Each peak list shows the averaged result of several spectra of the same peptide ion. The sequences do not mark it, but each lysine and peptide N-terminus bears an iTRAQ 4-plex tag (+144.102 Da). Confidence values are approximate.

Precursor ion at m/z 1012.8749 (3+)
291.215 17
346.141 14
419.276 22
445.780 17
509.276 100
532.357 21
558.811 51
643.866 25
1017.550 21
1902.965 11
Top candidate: SKPETGEVIGVFESLQPSDTDLGAK
Probability: 90%
Modifications: only the fixed ones
Calculated monoisotopic mass: 3035.6028 Da
Bonds covered: 6 of 24
Order not shown by the fragments: S1-E7, I9-G10, V11-D21, G23-A24
Matched peaks:
* 291.215 = y1 +K
* 419.276 = y3 +GA
* 532.357 = y4 +L
* 1017.550 = b7
* 509.276 = b7++
* 558.811 = b8++ +V
* 643.866 = b10++ +IG

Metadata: The material is from Arabidopsis thaliana. Ion dissociation was performed by HCD.